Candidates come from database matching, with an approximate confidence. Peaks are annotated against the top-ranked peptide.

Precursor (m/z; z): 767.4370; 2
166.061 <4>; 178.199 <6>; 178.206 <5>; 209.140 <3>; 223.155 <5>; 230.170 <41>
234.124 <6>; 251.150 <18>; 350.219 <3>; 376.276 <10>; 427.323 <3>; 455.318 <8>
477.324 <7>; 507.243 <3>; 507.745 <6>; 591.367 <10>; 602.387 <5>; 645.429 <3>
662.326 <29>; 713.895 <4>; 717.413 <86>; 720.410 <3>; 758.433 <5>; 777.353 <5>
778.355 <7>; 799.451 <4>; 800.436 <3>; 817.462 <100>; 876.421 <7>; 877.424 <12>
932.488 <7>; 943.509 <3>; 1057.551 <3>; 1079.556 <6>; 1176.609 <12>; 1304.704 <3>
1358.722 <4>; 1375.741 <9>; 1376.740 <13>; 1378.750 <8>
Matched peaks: 376.276 = y1, 477.324 = y2, 591.367 = y3, 720.410 = y4, 817.462 = y5, 932.488 = y6, 1079.556 = y7, 1176.609 = y8, 455.318 = b2, 602.387 = b3, 717.413 = b4, 943.509 = b6, 1057.551 = b7, 799.451 = y5-H2O, 800.436 = y5-NH3, 427.323 = a2, 758.433 = parent-H2O^2, 230.170 = cleaved tag
Putative peptide: K(tmt)PFDPENTK(tmt)
Match confidence: good, 95%
Mods: a TMT 6/10/11-plex tag on K1 and a TMT 6/10/11-plex tag on K9; Formula: C64[13C]8H114N14[15N]2O20; Matched intensity: 66%; Precursor neutral mass: 1532.859 Da; Stretches of unproven order: none

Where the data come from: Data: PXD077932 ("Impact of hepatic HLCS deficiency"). Material from Mus musculus was analysed. Experimental condition: run type: fraction series; material: liver; genotype: Hlcs floxed; time: 24 h fasted; tmt mix: eGFP-injected control and iCre-injected Hlcs liver knockout; fraction: 13. Enzyme: trypsin. For these measurements the instrument was Orbitrap Fusion Lumos and fragmentation was done by HCD.